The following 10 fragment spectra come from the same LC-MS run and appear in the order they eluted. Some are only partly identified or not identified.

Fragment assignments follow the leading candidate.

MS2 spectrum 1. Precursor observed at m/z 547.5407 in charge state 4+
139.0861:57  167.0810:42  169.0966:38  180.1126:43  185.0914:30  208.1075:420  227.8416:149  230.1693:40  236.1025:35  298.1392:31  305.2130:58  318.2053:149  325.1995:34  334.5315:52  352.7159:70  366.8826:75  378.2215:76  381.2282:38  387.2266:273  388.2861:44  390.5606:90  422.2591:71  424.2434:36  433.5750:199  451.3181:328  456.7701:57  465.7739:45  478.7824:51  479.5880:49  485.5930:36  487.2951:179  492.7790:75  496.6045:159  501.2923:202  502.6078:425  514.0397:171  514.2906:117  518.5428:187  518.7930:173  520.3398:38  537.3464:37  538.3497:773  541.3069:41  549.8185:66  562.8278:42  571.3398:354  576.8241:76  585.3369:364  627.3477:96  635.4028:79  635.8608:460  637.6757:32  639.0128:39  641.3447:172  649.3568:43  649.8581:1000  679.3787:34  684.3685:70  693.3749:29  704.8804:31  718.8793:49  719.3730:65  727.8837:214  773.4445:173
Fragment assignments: 451.3181 y1, 538.3497 y2, 635.4028 y3, 318.2053 y3++, 422.2591 b4++, 465.7739 b5++, 501.2923 b6++, 334.5315 b6+++, 549.8185 b7++, 366.8826 b7+++, 585.3369 b8++, 390.5606 b8+++, 649.8581 b9++, 433.5750 b9+++, 693.3749 b10++, 520.3398 y2-H2O, 352.7159 y4-H3PO4++, 456.7701 b5-H2O++, 492.7790 b6-NH3++, 541.3069 b7-NH3++, 576.8241 b8-NH3++, 641.3447 b9-NH3++, 684.3685 b10-H2O++, 727.8837 b11-H3PO4++, 167.0810 PS-H2O internal, 169.0966 AP internal, 185.0914 PS internal, 298.1392 PAE internal, 305.2130 intact tag
Best candidate: [TMTpro]-RRPESAPAESS[Phospho]PSK[TMTpro] [0.90]; alternatively [TMTpro]-RRPESAPAES[Phospho]SPSK[TMTpro] [0.05]
The doubt is over which residue is modified.
PTMs: a TMTpro tag on the N-terminus, phosphorylation on S11 and a TMTpro tag on K14 | Order not fixed by the main ion series: R1-E4

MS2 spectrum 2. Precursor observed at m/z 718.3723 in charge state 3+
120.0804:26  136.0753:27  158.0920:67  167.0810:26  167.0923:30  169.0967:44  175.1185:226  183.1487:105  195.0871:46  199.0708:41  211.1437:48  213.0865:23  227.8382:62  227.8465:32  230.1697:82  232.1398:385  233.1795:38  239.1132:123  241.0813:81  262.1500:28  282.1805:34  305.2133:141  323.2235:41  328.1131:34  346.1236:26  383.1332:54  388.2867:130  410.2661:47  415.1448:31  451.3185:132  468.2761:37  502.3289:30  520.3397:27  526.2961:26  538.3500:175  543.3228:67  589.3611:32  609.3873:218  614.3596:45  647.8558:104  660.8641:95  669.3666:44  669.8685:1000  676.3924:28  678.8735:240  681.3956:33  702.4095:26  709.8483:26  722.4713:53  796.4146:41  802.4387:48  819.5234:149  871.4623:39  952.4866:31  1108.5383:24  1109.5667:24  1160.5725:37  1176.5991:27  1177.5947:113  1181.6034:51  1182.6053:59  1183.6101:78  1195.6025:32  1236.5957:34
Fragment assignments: 451.3185 y1, 538.3500 y2, 609.3873 y3, 722.4713 y4, 819.5234 y5, 410.2661 y5++, 346.1236 b3, 952.4866 b6, 520.3397 y2-H2O, 1183.6101 y8-H2O, 241.0813 b2-H2O, 328.1131 b3-H2O, 415.1448 b4-H2O, 1108.5383 b8-H3PO4, 1236.5957 b9-H3PO4, 282.1805 PLA internal, 305.2133 intact tag
Best candidate: [Acetyl]-SESSSK[TMTpro]S[Phospho]SQPLASK[TMTpro] [0.50]; alternatively [Acetyl]-SESSSK[TMTpro]SS[Phospho]QPLASK[TMTpro] [0.40]; alternatively [Acetyl]-SESS[Phospho]SK[TMTpro]SSQPLASK[TMTpro] [0.05]
The doubt is over which residue is modified.

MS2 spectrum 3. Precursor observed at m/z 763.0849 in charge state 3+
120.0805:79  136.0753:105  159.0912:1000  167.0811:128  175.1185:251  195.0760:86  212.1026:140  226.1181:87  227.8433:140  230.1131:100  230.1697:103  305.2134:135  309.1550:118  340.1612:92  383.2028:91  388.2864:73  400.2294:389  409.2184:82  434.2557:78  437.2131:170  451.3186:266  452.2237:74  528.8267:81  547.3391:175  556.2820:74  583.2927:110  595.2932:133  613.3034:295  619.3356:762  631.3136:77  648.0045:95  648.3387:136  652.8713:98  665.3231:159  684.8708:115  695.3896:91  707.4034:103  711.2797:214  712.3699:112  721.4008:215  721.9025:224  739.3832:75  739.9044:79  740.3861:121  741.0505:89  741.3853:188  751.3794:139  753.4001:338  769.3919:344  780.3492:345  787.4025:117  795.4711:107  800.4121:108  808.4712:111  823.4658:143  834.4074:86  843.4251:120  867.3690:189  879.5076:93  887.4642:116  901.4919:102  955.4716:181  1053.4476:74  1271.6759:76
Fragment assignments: 451.3186 y1, 695.3896 y3, 808.4712 y4, 879.5076 y5, 434.2557 b1, 547.3391 b2, 901.4919 b5, 1271.6759 b8, 740.3861 b10++, 684.8708 y9-H2O++, 305.2134 intact tag
Best candidate: [TMTpro]-ELPEQLQEHAIEDK[TMTpro] [0.90]
PTMs: a TMTpro tag on the N-terminus and a TMTpro tag on K14 | Order not fixed by the main ion series: P3-Q5, L6-E8, E12-D13

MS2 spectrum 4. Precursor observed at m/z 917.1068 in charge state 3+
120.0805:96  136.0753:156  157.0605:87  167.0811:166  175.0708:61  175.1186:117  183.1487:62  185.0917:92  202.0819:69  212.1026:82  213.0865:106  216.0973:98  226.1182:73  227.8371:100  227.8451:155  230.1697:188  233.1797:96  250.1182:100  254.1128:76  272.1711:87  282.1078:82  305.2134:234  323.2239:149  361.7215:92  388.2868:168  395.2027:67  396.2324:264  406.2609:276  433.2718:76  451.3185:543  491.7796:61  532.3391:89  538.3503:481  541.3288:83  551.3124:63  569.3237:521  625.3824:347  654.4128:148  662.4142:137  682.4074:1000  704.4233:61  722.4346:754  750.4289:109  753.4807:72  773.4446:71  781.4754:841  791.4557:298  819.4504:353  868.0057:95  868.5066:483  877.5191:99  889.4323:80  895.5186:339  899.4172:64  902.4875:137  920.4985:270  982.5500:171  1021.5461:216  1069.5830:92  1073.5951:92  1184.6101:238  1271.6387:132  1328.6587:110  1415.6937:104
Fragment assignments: 451.3185 y1, 538.3503 y2, 625.3824 y3, 722.4346 y4, 361.7215 y4++, 889.4323 y5, 406.2609 b1, 569.3237 b2, 682.4074 b3, 781.4754 b4, 895.5186 b5, 982.5500 b6, 1069.5830 b7, 1184.6101 b8, 1271.6387 b9, 1328.6587 b10, 1415.6937 b11, 704.4233 y4-H2O, 791.4557 y5-H3PO4, 396.2324 y5-H3PO4++, 920.4985 y6-H3PO4, 1021.5461 y7-H3PO4, 551.3124 b2-H2O, 541.3288 a2, 654.4128 a3, 753.4807 a4, 157.0605 SS-H2O internal, 167.0811 PS-H2O internal, 175.0708 SS internal, 185.0917 PS internal, 202.0819 NS internal, 216.0973 SQ internal, 136.0753 imm. Y, 305.2134 intact tag
Best candidate: [TMTpro]-TYLVNSSDSGSSQTES[Phospho]PSSK[TMTpro] [0.99]
PTMs: a TMTpro tag on the N-terminus, phosphorylation on S16 and a TMTpro tag on K20 | Order not fixed by the main ion series: S12-E15

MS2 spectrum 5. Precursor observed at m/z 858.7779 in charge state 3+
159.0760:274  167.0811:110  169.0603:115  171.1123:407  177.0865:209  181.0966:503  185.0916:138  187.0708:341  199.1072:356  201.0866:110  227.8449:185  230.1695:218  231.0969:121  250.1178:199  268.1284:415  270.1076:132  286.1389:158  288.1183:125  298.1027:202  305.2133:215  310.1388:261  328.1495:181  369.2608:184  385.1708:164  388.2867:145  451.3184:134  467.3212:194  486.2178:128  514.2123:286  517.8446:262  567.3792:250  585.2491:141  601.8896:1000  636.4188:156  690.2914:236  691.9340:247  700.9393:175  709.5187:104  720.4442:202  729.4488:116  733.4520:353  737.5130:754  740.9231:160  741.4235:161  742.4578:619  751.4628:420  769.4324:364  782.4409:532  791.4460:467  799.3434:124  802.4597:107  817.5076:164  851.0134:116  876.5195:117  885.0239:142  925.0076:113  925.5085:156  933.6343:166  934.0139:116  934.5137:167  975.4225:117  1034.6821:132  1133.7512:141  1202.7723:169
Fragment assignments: 177.0865 y2, 690.2914 y7, 975.4225 y10, 737.5130 b1, 369.2608 b1++, 933.6343 b3, 467.3212 b3++, 1034.6821 b4, 517.8446 b4++, 1133.7512 b5, 567.3792 b5++, 159.0760 y2-H2O, 288.1183 y3-H2O, 1202.7723 b6-H3PO4, 601.8896 b6-H3PO4++, 700.9393 b8-H3PO4++, 740.9231 b8-H2O++, 751.4628 b9-H3PO4++, 791.4460 b9-H2O++, 934.0139 b12-H2O++, 709.5187 a1, 268.1284 PTS-H2O internal, 286.1389 PTS internal, 310.1388 PTE-H2O internal, 328.1495 PTE internal, 385.1708 PTEG internal, 514.2123 PTEGE internal, 585.2491 PTEGEA internal, 305.2133 intact tag, 741.4235 b8-H2O++ 13C, 934.5137 b12-H2O++ 13C
Best candidate: [TMTpro]-K[TMTpro]PVTVS[Phospho]PTTPTSPTEGEAS [0.99]
PTMs: a TMTpro tag on the N-terminus, a TMTpro tag on K1 and phosphorylation on S6 | Order not fixed by the main ion series: P2-V3, S6-T9, P10-S12, P13-E17, A18-S19

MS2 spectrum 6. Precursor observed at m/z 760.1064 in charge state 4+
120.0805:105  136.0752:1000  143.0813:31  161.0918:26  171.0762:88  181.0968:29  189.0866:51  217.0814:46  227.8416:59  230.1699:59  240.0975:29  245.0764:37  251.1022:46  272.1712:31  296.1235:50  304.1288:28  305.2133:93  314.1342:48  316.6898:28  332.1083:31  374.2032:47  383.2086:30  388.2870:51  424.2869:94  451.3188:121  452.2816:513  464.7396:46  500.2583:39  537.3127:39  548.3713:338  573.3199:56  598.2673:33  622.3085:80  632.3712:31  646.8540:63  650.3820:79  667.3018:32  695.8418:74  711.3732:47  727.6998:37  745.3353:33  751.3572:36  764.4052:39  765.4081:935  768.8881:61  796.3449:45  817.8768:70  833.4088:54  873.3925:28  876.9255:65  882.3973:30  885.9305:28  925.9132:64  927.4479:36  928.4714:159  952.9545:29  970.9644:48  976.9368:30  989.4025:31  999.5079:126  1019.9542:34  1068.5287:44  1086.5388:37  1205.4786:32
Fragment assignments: 451.3188 y1, 548.3713 y2, 622.3085 y8++, 695.8418 y9++, 817.8768 y11++, 882.3973 y12++, 925.9132 y13++, 1019.9542 y15++, 452.2816 b1, 650.3820 b3, 765.4081 b4, 928.4714 b5, 999.5079 b6, 1086.5388 b7, 573.3199 y8-H3PO4++, 646.8540 y9-H3PO4++, 711.3732 y10-H3PO4++, 751.3572 y10-H2O++, 768.8881 y11-H3PO4++, 833.4088 y12-H3PO4++, 873.3925 y12-H2O++, 876.9255 y13-H3PO4++, 927.4479 y14-H3PO4++, 970.9644 y15-H3PO4++, 632.3712 b3-H2O, 1068.5287 b7-H2O, 424.2869 a1, 161.0918 ST-CO internal, 171.0762 ST-H2O internal, 189.0866 ST internal, 217.0814 TD internal, 245.0764 ED internal, 296.1235 PTD-H2O internal, 314.1342 PTD internal, 332.1083 SED internal, 120.0805 imm. F, 136.0752 imm. Y, 305.2133 intact tag
Best candidate: [TMTpro]-FPTDYASTSEDEFGSNRNS[Phospho]PK[TMTpro] [0.70]; alternatively [TMTpro]-FPTDYASTSEDEFGS[Phospho]NRNSPK[TMTpro] [0.25]
The doubt is over which residue is modified.

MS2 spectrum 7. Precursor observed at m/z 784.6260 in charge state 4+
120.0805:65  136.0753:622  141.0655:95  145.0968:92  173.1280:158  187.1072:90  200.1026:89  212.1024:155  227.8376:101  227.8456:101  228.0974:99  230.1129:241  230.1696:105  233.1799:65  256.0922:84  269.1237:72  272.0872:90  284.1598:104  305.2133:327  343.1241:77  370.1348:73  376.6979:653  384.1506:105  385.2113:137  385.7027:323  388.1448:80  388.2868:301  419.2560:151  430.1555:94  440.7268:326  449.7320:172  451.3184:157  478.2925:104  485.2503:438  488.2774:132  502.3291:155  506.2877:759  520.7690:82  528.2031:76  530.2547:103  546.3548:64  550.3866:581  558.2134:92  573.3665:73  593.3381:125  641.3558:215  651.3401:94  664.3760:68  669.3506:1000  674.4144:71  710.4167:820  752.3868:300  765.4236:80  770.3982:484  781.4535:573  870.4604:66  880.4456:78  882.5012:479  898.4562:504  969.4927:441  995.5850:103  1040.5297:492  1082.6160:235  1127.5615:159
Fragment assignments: 550.3866 y2, 710.4167 y3, 781.4535 y4, 882.5012 y5, 995.5850 y6, 1082.6160 y7, 419.2560 b2, 506.2877 b3, 669.3506 b4, 770.3982 b5, 898.4562 b6, 969.4927 b7, 1040.5297 b8, 1127.5615 b9, 488.2774 b3-H2O, 651.3401 b4-H2O, 752.3868 b5-H2O, 880.4456 b6-H2O, 478.2925 a3, 641.3558 a4, 870.4604 a6, 187.1072 VS internal, 200.1026 QA internal, 212.1024 TQ-H2O internal, 230.1129 TQ internal, 593.3381 C[Carbamidomethyl]K[TMTpro] internal, 664.3760 AC[Carbamidomethyl]K[TMTpro] internal, 765.4236 TAC[Carbamidomethyl]K[TMTpro] internal, 136.0753 imm. Y, 305.2133 intact tag
Best candidate: [TMTpro]-GGSYTQAASSDSAQGS[Phospho]DVSLTAC[Carbamidomethyl]K[TMTpro]V [0.40]; alternatively [TMTpro]-GGSYTQAASSDS[Phospho]AQGSDVSLTAC[Carbamidomethyl]K[TMTpro]V [0.30]; alternatively [TMTpro]-GGSYTQAASS[Phospho]DSAQGSDVSLTAC[Carbamidomethyl]K[TMTpro]V [0.25]
The doubt is over which residue is modified.

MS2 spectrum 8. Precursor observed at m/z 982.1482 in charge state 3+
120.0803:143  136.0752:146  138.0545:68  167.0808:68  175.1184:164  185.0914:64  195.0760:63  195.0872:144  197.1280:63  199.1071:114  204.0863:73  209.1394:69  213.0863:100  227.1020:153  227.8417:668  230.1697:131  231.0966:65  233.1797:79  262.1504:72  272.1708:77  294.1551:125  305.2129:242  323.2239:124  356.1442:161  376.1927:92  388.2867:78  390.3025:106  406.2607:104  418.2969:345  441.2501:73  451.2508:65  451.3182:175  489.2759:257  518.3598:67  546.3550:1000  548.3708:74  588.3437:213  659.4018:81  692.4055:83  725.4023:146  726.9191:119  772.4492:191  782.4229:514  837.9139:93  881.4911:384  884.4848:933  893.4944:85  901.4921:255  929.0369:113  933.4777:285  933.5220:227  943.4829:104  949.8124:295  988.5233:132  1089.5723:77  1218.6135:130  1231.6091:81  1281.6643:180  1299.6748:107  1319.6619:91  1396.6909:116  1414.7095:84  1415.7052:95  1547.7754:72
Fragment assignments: 175.1184 y1, 262.1504 y2, 376.1927 y3, 489.2759 y4, 588.3437 y5, 725.4023 y6, 782.4229 y7, 881.4911 y8, 441.2501 y8++, 418.2969 b1, 546.3550 b2, 772.4492 b4, 901.4921 b5, 988.5233 b6, 1089.5723 b7, 1218.6135 b8, 1319.6619 b9, 1547.7754 b11, 1299.6748 y12-H3PO4, 1414.7095 y13-H3PO4, 1415.7052 b10-NH3, 390.3025 a1, 518.3598 a2, 195.0872 GH internal, 199.1071 PE-CO internal, 213.0863 TE-H2O internal, 227.1020 PE internal, 231.0966 TE internal, 294.1551 VGH internal, 356.1442 PEE internal, 136.0752 imm. Y, 305.2129 intact tag
Best candidate: [TMTpro]-LQPEESTETLDSS[Phospho]YVVGHVLNSR [0.50]; alternatively [TMTpro]-LQPEESTETLDS[Phospho]SYVVGHVLNSR [0.45]
The doubt is over which residue is modified.

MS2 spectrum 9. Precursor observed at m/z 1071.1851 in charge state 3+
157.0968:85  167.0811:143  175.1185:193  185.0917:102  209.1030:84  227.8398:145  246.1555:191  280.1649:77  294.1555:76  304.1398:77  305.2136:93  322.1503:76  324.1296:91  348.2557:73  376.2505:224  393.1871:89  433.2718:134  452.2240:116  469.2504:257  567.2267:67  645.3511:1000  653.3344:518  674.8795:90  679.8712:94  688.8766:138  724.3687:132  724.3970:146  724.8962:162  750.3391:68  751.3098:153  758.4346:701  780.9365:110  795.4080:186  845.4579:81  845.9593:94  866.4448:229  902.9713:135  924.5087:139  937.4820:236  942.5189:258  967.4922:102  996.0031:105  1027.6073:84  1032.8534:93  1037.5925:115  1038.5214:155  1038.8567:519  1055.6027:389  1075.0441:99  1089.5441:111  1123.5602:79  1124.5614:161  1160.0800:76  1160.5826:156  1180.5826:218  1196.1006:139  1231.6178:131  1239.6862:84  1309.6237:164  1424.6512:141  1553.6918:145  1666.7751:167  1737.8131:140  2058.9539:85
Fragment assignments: 175.1185 y1, 246.1555 y2, 567.2267 y5, 751.3098 y7, 376.2505 b1, 433.2718 b2, 645.3511 b4, 758.4346 b5, 942.5189 b7, 1055.6027 b8, 1239.6862 b10, 688.8766 b11++, 724.3970 b12++, 780.9365 b13++, 845.4579 b14++, 902.9713 b15++, 967.4922 b16++, 996.0031 b17++, 1124.5614 b19++, 1160.0800 b20++, 469.2504 y5-H3PO4, 653.3344 y7-H3PO4, 724.3687 y8-H3PO4, 795.4080 y9-H3PO4, 866.4448 y10-H3PO4, 937.4820 y11-H3PO4, 1123.5602 y12-H3PO4, 1180.5826 y13-H3PO4, 1309.6237 y14-H3PO4, 1424.6512 y15-H3PO4, 1553.6918 y16-H3PO4, 1666.7751 y17-H3PO4, 1737.8131 y18-H3PO4, 2058.9539 y21-H3PO4, 924.5087 b7-H2O, 1037.5925 b8-H2O, 679.8712 b11-H2O++, 348.2557 a1, 1027.6073 a8, 1038.5214 prec-H3PO4+++, 157.0968 PS-CO internal, 167.0811 PS-H2O internal, 185.0917 PS internal, 209.1030 HA internal, 304.1398 PSH-H2O internal, 322.1503 PSH internal, 393.1871 PSHA internal, 305.2136 intact tag, 724.8962 b12++ 13C, 845.9593 b14++ 13C, 1038.8567 prec-H3PO4+++ 13C, 1160.5826 b20++ 13C
Best candidate: [TMTpro]-AGPDLPSLPSHALEDEGWAAAAPSPGS[Phospho]AR [0.99]
PTMs: a TMTpro tag on the N-terminus and phosphorylation on S27 | Order not fixed by the main ion series: P3-D4, P6-S7, P9-S10, W18-A19, P23-S24, P25-S27

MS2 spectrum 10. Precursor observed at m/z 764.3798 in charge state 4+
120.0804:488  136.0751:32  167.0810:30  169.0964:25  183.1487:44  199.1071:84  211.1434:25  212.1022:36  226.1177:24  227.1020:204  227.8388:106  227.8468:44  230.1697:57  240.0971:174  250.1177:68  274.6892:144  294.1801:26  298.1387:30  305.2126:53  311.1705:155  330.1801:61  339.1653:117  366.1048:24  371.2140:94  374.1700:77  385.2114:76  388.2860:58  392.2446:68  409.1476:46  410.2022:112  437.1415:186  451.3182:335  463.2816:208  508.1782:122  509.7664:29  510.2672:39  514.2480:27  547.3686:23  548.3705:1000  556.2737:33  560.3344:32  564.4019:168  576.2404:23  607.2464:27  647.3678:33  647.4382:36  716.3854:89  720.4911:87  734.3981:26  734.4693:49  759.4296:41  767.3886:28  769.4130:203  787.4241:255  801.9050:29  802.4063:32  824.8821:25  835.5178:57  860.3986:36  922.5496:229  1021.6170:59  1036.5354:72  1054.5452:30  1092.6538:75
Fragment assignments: 451.3182 y1, 548.3705 y2, 274.6892 y2++, 647.4382 y3, 734.4693 y4, 392.2446 b1, 463.2816 b2, 560.3344 b3, 647.3678 b4, 734.3981 b5, 716.3854 b5-H2O, 787.4241 b6-H2O, 169.0964 AP internal, 183.1487 PL-CO internal, 199.1071 PE-CO internal, 211.1434 PL internal, 227.1020 PE internal, 298.1387 APE internal, 374.1700 PEF internal, 514.2480 PLSTD internal, 120.0804 imm. F, 305.2126 intact tag
Best candidate: [TMTpro]-SAPSSAPS[Phospho]T[Phospho]PLSTDAPEFLSVPK[TMTpro] [0.25]; alternatively [TMTpro]-SAPSSAPST[Phospho]PLS[Phospho]TDAPEFLSVPK[TMTpro] [0.20]; alternatively [TMTpro]-SAPSS[Phospho]APST[Phospho]PLSTDAPEFLSVPK[TMTpro] [0.15]; alternatively [TMTpro]-SAPSSAPST[Phospho]PLST[Phospho]DAPEFLSVPK[TMTpro] [0.10]
The doubt is over which residue is modified.

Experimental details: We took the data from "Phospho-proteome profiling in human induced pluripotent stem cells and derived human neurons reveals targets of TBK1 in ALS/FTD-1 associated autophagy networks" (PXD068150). The sample comes from Homo sapiens. Digestion was done with trypsin. Fragmented by HCD.